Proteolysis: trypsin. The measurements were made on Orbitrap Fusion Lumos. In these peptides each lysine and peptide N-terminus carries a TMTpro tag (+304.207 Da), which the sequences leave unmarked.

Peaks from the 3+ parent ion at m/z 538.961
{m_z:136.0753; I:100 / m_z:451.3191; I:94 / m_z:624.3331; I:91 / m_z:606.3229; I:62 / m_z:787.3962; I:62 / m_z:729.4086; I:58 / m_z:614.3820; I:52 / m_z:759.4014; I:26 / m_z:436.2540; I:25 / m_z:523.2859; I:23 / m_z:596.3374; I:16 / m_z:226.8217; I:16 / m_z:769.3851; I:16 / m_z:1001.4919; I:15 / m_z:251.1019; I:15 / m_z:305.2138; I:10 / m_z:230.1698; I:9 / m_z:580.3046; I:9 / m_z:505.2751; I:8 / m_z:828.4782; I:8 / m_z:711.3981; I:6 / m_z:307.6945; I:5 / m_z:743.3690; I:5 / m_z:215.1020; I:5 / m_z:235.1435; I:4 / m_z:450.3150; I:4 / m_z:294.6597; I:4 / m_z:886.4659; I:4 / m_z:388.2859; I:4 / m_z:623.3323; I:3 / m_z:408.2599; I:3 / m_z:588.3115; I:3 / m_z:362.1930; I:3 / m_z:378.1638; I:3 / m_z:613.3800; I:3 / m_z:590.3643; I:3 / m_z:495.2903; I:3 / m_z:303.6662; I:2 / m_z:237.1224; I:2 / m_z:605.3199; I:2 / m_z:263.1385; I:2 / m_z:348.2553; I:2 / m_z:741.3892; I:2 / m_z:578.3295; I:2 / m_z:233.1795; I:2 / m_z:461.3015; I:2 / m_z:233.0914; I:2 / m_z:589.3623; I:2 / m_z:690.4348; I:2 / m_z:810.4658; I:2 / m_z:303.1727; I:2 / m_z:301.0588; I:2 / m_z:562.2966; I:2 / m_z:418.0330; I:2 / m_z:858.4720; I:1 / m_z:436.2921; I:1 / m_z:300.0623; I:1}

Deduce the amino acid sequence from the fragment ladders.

Precursor m/z = 538.961, charge = 3+, neutral mass = 1613.861 Da.

From a start of water plus a proton (19.018), the y ions read from the C-terminal end:
y1 451.3191: +432.3013 = K(+304.21)
y2 614.3820: +163.0629 = Y
y3 729.4086: +115.0266 = D
y4 828.4782: +99.0696 = V
Remainder from the last y ion to MH+: 786.39 = a gap, left open

The b series is read from the N-terminus and starts from a proton (1.007):
b1 436.2540: +435.2467 = M with the terminal +304.21
b2 523.2859: +87.0319 = S
b3 624.3331: +101.0472 = T
b4 787.3962: +163.0631 = Y
b5 886.4659: +99.0697 = V
b6 1001.4919: +115.0260 = D
Beyond the last b ion, up to the whole peptide (MH+, less water): 595.37 = tentatively K(+304.21) + Y, order unknown

The matching peptide is MSTYVDYK; 1613.862 Da is its calculated mass.

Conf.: 0.99
What each peak is:
| m/z | ion |
|---|---|
| 136.0753 | imm Y |
| 215.1020 | VD internal |
| 235.1435 | YV-CO internal |
| 263.1385 | YV internal |
| 305.2138 | tag ion |
| 307.6945 | y2^2 |
| 378.1638 | YVD internal |
| 408.2599 | a1 |
| 436.2540 | b1 |
| 451.3191 | y1 |
| 495.2903 | a2 |
| 505.2751 | b2-H2O |
| 523.2859 | b2 |
| 596.3374 | a3 |
| 606.3229 | b3-H2O |
| 614.3820 | y2 |
| 624.3331 | b3 |
| 711.3981 | y3-H2O |
| 729.4086 | y3 |
| 759.4014 | a4 |
| 769.3851 | b4-H2O |
| 787.3962 | b4 |
| 810.4658 | y4-H2O |
| 828.4782 | y4 |
| 858.4720 | a5 |
| 886.4659 | b5 |
| 1001.4919 | b6 |